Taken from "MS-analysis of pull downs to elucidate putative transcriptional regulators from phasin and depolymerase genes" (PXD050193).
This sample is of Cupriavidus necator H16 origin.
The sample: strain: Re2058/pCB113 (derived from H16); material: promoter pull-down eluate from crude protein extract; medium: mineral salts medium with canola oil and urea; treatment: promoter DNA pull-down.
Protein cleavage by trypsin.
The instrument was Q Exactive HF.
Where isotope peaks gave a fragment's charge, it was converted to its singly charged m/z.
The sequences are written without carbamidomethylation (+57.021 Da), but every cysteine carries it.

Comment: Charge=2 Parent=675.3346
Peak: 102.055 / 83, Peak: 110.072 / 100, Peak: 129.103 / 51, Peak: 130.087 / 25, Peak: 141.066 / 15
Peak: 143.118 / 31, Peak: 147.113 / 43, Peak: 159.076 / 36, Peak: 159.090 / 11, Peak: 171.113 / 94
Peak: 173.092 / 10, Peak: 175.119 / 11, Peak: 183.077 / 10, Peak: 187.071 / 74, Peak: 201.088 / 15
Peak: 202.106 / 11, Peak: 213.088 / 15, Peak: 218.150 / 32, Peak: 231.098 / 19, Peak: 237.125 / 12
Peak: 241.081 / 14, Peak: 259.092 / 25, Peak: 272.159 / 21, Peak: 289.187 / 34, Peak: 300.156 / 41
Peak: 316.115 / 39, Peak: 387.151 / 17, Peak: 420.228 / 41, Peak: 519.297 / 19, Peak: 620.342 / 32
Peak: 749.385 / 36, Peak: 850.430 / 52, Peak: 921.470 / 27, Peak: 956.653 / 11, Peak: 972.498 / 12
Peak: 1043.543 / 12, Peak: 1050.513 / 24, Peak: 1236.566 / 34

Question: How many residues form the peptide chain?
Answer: Residue count: 13.

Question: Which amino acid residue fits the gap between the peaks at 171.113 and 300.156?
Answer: Observed difference: 129.043. Matching residue: glutamate (E). Residue mass: 129.043.

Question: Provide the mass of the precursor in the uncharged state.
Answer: Taking the proton mass 1.00728 off the m/z and then multiplying by 2 gives 1348.655 Da.

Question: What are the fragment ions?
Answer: y1 at 147.113, y2 at 218.150, y3 at 289.187, y4 at 420.228, y5 at 519.297, y6 at 620.342, y7 at 749.385, y8 at 850.430, y9 at 921.470, y10 at 1050.513, y12 at 1236.566, b2 at 171.113, b3 at 300.156, y1-H2O at 129.103, y1-NH3 at 130.087, a2 at 143.118, a3 at 272.159, internal GE-CO at 159.076, internal AT at 173.092, internal EA-H2O at 183.077, internal GE at 187.071, internal EA at 201.088, internal TE-H2O at 213.088, internal TE at 231.098, internal EE-H2O at 241.081, internal EE at 259.092, internal GEE at 316.115, internal GEEA at 387.151, imm. E at 102.055

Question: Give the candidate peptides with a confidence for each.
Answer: IGEEATETVMAAK
Chance of being right: 99%
Competing matches: none

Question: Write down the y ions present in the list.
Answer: y1, y2, y3, y4, y5, y6, y7, y8, y9, y10 and y12.